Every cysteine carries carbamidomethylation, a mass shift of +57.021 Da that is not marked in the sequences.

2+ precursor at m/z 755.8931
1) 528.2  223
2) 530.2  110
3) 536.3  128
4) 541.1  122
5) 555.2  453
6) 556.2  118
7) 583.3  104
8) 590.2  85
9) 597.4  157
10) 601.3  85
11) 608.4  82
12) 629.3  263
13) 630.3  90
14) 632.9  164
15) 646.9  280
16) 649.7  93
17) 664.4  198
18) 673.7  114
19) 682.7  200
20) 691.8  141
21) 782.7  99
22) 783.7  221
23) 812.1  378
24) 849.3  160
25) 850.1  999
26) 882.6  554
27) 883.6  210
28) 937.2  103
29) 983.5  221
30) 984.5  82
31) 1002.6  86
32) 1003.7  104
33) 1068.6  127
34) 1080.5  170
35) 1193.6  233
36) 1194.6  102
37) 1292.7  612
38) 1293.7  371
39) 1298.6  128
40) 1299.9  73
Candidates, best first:
- LVDDWKPEPLVAE: 0.99
Molecular formula: C70H107N15O22
Mass error: +0.1 ppm
Bond coverage: 7 of 12
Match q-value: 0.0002
Protein: Serine palmitoyltransferase 1 (lcb1, O59682)
Neutral mass: 1509.772 Da
Fragment matches:
y5	528.2
b10(2+)	597.4
a5	601.3
b5	629.3
b5 M+1	630.3
b11(2+)	646.9
y11(2+)	649.7
y8	882.6
y8 M+1	883.6
b8	983.5
b8 M+1	984.5
y9	1068.6
b9	1080.5
b10	1193.6
b10 M+1	1194.6
b11	1292.7
b11 M+1	1293.7
y11	1298.6

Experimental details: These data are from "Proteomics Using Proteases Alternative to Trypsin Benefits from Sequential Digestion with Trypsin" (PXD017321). Sample: Schizosaccharomyces pombe OY26. The mass spectrometer used was LTQ Orbitrap Elite, with CID as the fragmentation method. Fragment masses are of low resolution, good to about 0.5 m/z.